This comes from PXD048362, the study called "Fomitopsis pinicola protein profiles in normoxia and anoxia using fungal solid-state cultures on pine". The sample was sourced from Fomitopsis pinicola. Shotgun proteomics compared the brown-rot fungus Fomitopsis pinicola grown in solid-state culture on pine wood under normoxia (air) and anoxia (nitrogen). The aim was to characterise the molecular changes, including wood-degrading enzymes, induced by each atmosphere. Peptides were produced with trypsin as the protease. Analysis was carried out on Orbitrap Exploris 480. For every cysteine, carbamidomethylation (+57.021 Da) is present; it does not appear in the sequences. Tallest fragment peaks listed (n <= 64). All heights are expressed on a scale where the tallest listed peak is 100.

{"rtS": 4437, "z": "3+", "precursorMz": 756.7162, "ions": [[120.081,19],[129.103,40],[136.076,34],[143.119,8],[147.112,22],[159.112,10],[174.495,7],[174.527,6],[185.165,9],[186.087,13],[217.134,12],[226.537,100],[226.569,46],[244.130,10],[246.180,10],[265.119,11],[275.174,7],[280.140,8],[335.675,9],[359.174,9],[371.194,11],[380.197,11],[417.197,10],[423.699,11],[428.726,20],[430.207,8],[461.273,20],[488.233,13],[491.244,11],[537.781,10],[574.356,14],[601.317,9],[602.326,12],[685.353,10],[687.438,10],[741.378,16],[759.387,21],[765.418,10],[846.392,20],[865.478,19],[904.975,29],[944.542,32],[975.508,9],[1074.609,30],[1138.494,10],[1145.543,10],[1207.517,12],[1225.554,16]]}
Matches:
#1 YTEDRSSGLESVGEAILSVQK (90%)
PTMs: none; Formula: C96H158N26O37; Theoretical neutral mass: 2267.1281 Da; Mass error: -0.6 ppm; Matched intensity: 31%; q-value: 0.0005; Neutral mass: 2267.127 Da; Stretches of unproven order: Y1-T2, E3-E10, G13-A15, S18-V19
Peak identities: y1-H2O (129.103); imm(Y) (136.076); y1 (147.112); internal SVG (244.130); b2 (265.119); y2 (275.174); internal GEAI (371.194); y4 (461.273); y5 (574.356); y6 (687.438); y9 (944.542); b10 (1138.494); b11-H2O (1207.517); b11 (1225.554)